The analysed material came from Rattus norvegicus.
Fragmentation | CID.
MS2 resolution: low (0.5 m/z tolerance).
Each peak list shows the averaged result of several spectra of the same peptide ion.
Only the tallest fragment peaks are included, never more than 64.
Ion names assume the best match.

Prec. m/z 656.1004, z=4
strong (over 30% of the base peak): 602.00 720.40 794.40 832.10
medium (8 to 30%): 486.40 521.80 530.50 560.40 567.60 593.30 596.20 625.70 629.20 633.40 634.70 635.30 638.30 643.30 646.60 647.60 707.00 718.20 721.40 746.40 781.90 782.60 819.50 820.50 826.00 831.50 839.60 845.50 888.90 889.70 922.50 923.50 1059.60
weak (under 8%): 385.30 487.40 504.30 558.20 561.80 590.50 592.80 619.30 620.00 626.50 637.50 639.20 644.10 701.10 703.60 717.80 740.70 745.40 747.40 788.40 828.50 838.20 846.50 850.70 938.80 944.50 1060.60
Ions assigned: 385.30 y3, 486.40 y4, 487.40 y4 isotope, 504.30 b4, 530.50 b9 2+ or y9 2+, 593.30 y15 3+, 602.00 b15 3+, 633.40 y5, 718.20 y12 2+, 720.40 y6, 721.40 y6 isotope, 746.40 b6, 747.40 b6 isotope, 781.90 y13 2+ or b13 2+, 794.40 y20 3+, 819.50 y7, 820.50 y7 isotope, 828.50 b7-NH3, 832.10 y21 3+, 839.60 y14 2+, 845.50 b7, 846.50 b7 isotope, 850.70 b14 2+, 888.90 y15 2+, 922.50 y8, 923.50 y8 isotope, 944.50 b8, 1059.60 y9 or b9
Peptide: KLFDELVVDKDLFHCVSFTIPR
Est. probability: 99%
Also possible: none close
PTMs: none
Calculated monoisotopic mass: 2620.3723 Da
Share of listed intensity explained: 61%
Bond coverage: 13 of 21
Source protein: Alpha-1-inhibitor 3 (A1i3, P14046)
Position in protein: 72-93
Taxon: Rattus norvegicus
Order not shown by the fragments: F3-D4, E5-L6, D9-K10, D11-H14, I20-R22